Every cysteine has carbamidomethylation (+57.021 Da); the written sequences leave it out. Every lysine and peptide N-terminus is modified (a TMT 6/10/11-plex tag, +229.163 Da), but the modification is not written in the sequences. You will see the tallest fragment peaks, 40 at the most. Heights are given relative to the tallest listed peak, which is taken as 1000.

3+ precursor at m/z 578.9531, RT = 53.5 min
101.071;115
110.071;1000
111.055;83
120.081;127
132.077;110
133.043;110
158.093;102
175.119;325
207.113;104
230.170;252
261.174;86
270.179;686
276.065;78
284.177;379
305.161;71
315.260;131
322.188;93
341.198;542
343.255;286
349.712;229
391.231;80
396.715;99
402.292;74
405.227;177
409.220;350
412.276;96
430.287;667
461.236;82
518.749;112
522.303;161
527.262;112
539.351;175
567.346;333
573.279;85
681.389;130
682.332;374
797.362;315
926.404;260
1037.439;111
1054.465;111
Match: ISHNQEDCISFR (0.99)
Elemental formula: C70[13C]4H116N21[15N]O24S | Error: +1.0 ppm | Explained intensity: 84% | Bond coverage: 11 of 11 | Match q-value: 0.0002 | Species: Canis lupus | Precursor neutral mass: 1733.837 Da
Explained peaks: 175.119 -> y1, 322.188 -> y2, 409.220 -> y3, 522.303 -> y4, 682.332 -> y5, 797.362 -> y6, 926.404 -> y7, 1054.465 -> y8, 343.255 -> b1, 430.287 -> b2, 567.346 -> b3, 284.177 -> b3++, 681.389 -> b4, 341.198 -> b4++, 405.227 -> b5++, 527.262 -> b7++, 158.093 -> y1-NH3, 305.161 -> y2-NH3, 1037.439 -> y8-NH3, 412.276 -> b2-H2O, 396.715 -> b5-NH3++, 461.236 -> b6-NH3++, 518.749 -> b7-NH3++, 315.260 -> a1, 402.292 -> a2, 539.351 -> a3, 573.279 -> prec-NH3+++, 276.065 -> int DC, 101.071 -> imm. Q, 110.071 -> imm. H, 120.081 -> imm. F, 133.043 -> imm. C(cam), 230.170 -> cleaved tag

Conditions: The sample was obtained from Canis lupus. Conditions of this sample: material: serum. Digested with trypsin. Instrument used: Q Exactive.